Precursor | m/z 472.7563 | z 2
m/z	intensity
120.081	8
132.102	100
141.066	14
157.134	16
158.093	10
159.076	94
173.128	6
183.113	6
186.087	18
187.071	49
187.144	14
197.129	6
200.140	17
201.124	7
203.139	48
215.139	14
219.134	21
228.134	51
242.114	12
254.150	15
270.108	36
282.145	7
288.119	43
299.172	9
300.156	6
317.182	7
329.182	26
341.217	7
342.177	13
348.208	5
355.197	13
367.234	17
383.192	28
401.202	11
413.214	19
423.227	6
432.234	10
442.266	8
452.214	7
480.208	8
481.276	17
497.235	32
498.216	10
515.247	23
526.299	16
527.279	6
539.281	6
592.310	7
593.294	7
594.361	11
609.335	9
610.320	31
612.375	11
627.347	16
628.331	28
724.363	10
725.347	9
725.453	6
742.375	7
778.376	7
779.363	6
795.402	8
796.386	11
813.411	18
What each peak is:
y1 132.102
int NA-CO 158.093
a2 159.076
int NA 186.087
b2 187.071
int TL-CO 187.144
int TL-H2O 197.129
int LN-CO 200.140
y2 203.139
int TL 215.139
int LN 228.134
b3-H2O 270.108
b3 288.119
y3-H2O 299.172
y3-NH3 300.156
y3 317.182
int TLN 329.182
int LNL 341.217
int NLN 342.177
b4-H2O 383.192
b4 401.202
int NLNA 413.214
int TLNL 442.266
b5-H2O 497.235
b5-NH3 498.216
b5 515.247
y5-NH3 527.279
b6-H2O 610.320
b6 628.331
b7-H2O 724.363
b7-NH3 725.347
b7 742.375
b8-H2O 795.402
b8-NH3 796.386
b8 813.411
ID: DATLNLNAI
Confidence: fair, 65%
Lower-ranked matches: EASINLNAI, speculative, 35%
Precursor neutral mass: 943.498 Da

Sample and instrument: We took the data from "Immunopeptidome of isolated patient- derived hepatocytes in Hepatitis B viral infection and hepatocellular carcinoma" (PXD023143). The sample was taken from Homo sapiens. The sample: extract: HLA-I bound peptides (immunoprecipitation). Note that the peptides were measured with no protease digestion. MS/MS on Orbitrap Fusion Lumos, fragmentation by HCD.